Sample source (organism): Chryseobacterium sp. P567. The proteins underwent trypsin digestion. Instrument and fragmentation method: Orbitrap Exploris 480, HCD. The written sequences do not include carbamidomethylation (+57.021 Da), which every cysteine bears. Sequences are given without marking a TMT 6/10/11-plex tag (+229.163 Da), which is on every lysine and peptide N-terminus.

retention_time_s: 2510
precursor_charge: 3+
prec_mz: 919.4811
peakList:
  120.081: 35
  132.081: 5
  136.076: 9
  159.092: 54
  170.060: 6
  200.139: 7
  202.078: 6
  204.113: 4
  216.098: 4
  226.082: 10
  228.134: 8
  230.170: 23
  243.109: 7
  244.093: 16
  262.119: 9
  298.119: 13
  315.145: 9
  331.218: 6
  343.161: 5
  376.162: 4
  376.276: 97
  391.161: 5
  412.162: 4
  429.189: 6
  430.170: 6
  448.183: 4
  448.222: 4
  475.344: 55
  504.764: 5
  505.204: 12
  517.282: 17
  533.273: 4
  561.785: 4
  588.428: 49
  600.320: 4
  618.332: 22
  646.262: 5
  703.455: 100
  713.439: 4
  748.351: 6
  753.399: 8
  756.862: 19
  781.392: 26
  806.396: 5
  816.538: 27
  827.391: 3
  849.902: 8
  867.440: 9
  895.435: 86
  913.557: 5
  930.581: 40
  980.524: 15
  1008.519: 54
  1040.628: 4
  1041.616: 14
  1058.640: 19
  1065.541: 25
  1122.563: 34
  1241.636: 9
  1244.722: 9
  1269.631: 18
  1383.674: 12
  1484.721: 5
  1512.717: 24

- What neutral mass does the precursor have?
  2755.421 Da, found by subtracting 1.00728 from the m/z and multiplying the difference by 3.

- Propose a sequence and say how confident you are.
  TGETYNIGGFNEWQNIDLVK
Posterior probability: 99%

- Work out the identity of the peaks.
  376.28 y1 +K | 475.34 y2 +V | 588.43 y3 +L | 703.46 y4 +D | 816.54 y5 +I | 930.58 y6 +N | 1058.64 y7 +Q | 1244.72 y8 +W | 331.22 b1 +T | 517.28 b3 +GE | 618.33 b4 +T | 781.39 b5 +Y | 895.44 b6 +N | 1008.52 b7 +I | 1065.54 b8 +G | 1122.56 b9 +G | 1269.63 b10 +F | 1383.67 b11 +N | 1512.72 b12 +E | 913.56 y6-NH3 | 1040.63 y7-H2O | 1041.62 y7-NH3 | 600.32 b4-H2O | 753.40 a5 | 867.44 a6 | 980.52 a7 | 1241.64 a10 | 1484.72 a12 | 200.14 internal NI-CO | 216.10 internal NE-CO | 226.08 internal NE-H2O | 228.13 internal NI | 243.11 internal QN | 244.09 internal NE | 262.12 internal FN | 315.15 internal WQ | 343.16 internal NID | 376.16 internal GGFN | 391.16 internal FNE | 412.16 internal NEW-H2O | 429.19 internal WQN | 430.17 internal NEW | 448.18 internal GFNE | 448.22 internal YNIG | 120.08 Imm-F | 136.08 Imm-Y | 159.09 Imm-W | 230.17 cleaved tag

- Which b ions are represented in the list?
  b1, b3, b4, b5, b6, b7, b8, b9, b10, b11 and b12.

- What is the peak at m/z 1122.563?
  The m/z 1122.563 peak is b9, meaning the first 9 residues (TGETYNIGG), charge 1+.

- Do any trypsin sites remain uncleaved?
  There are none.

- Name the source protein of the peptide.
  dTDP-glucose 4,6-dehydratase (rfbB, A0A1Z3W763, Chryseobacterium indologenes), residues 252 to 271 (other genes whose proteins hold it: 3).